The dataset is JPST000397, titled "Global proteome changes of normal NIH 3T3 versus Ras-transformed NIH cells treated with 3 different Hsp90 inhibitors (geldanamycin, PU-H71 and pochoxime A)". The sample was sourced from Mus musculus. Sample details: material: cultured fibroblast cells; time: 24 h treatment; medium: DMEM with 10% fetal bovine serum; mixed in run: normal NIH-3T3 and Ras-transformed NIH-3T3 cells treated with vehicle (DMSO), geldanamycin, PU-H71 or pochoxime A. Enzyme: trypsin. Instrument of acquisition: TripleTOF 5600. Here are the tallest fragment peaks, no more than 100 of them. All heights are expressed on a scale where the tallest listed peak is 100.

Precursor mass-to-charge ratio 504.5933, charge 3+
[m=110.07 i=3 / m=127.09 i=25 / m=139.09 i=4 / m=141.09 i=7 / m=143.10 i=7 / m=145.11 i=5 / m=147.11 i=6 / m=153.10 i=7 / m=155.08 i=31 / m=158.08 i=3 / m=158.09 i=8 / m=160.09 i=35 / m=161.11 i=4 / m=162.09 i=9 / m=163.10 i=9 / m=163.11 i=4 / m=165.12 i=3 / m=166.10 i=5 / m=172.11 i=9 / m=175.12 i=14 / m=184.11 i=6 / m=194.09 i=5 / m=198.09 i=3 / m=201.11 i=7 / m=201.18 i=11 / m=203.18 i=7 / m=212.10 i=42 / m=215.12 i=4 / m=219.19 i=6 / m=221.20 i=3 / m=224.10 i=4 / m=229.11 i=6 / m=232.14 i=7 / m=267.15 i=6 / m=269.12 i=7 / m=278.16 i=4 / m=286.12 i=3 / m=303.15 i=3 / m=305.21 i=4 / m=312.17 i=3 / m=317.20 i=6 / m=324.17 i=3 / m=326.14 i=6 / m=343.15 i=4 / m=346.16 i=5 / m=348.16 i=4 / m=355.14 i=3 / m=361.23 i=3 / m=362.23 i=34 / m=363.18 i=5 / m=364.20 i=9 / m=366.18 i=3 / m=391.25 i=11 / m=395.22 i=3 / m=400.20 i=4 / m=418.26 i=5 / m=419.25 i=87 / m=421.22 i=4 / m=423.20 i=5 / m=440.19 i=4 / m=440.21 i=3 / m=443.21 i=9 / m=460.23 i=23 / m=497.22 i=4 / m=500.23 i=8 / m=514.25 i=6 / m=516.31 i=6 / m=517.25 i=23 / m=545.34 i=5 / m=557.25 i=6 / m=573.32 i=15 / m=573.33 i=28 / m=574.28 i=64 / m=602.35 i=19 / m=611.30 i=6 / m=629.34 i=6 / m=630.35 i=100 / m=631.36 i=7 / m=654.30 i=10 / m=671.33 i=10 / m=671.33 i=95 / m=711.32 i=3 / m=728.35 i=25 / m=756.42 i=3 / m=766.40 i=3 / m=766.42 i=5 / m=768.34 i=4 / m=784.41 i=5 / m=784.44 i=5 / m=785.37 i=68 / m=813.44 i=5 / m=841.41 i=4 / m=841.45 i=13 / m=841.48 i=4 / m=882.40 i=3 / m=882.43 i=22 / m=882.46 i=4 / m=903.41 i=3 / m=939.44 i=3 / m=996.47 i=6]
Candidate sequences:
* [iTRAQ8plex]-GGPGGPGGPGGPMGR (confidence 99%)
Molecular formula: C56[13C]7H102N21[15N]O19S | Theoretical neutral mass: 1510.7617 Da | Matched intensity: 73% | Bonds covered: 14 of 14 | From protein: RNA-binding protein EWS (Ewsr1, Q61545) | Position in protein: 471-485 | Measured neutral mass: 1510.758 Da | Residues the ladder does not order: none
Peaks accounted for: 127.09 is internal GP-CO; 155.08 is internal GP; 158.09 is y1-NH3; 175.12 is y1; 212.10 is internal GPG; 215.12 is y2-NH3; 232.14 is y2; 269.12 is internal GPGG; 286.12 is internal GPM; 305.21 is cleaved tag; 343.15 is internal GGPM; 346.16 is y3-NH3; 362.23 is b1; 363.18 is y3; 366.18 is internal PGGPG; 391.25 is a2; 419.25 is b2; 423.20 is internal PGGPGG; 440.19 is internal PGGPM; 443.21 is y4-NH3; 460.23 is y4; 497.22 is internal PGGPMG; 500.23 is y5-NH3; 516.31 is b3; 517.25 is y5; 545.34 is a4; 557.25 is y6-NH3; 573.33 is b4; 574.28 is y6; 602.35 is a5; 630.35 is b5; 654.30 is y7-NH3; 671.33 is y7; 711.32 is y8-NH3; 728.35 is y8; 766.42 is b7-H2O; 768.34 is y9-NH3; 784.41 is b7; 785.37 is y9; 841.45 is b8; 882.43 is y10; 939.44 is y11; 996.47 is y12